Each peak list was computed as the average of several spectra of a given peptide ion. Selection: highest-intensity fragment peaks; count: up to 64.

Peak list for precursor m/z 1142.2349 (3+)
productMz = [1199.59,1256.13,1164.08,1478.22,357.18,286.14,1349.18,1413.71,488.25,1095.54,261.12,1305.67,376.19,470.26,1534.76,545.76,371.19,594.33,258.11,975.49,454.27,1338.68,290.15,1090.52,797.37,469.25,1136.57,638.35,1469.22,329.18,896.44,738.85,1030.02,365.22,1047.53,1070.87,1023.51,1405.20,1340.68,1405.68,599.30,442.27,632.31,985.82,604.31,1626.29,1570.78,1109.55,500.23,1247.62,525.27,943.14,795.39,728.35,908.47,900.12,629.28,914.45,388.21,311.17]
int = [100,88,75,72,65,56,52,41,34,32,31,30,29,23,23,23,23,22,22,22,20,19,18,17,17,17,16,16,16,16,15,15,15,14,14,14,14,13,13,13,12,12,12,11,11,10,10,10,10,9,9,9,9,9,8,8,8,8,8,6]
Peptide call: VDAAIEESVIAHMNELLIALSDDAELSREDR (99%)
PTMs: none
Chemical formula: C144H238N40O54S
Bond coverage: 19 of 30
Source protein: Uncharacterized protein YdcY (ydcY, P64455)
Residues: 11-41
Residues the ladder does not order: V1-D2, N14-E15, A19-D22, A24-E25, L26-E29, D30-R31
Ions assigned:
258.11 → DAA internal
286.14 → b3
290.15 → y2
329.18 → a4
357.18 → b4
371.19 → DAAI internal
388.21 → y6²⁺
442.27 → a5
470.26 → b5
488.25 → y8²⁺
545.76 → y9²⁺
599.30 → b6
728.35 → b7
738.85 → y13²⁺
795.39 → y14²⁺
797.37 → b8-H2O
896.44 → b9-H2O
908.47 → y16²⁺
914.45 → b9
975.49 → y8
1030.02 → y18²⁺
1070.87 → y29³⁺
1090.52 → y9
1095.54 → y19²⁺
1136.57 → parent-NH3³⁺
1164.08 → y20²⁺
1199.59 → y21²⁺
1247.62 → y22-NH3²⁺
1256.13 → y22²⁺
1305.67 → y23²⁺
1340.68 → y24-NH3²⁺
1349.18 → y24²⁺
1405.20 → y25-NH3²⁺
1405.68 → y25-NH3²⁺ 13C
1413.71 → y25²⁺
1469.22 → y26-H2O²⁺
1478.22 → y26²⁺
1534.76 → y27²⁺

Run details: Source organism: Escherichia coli. Fragmentation was carried out by HCD.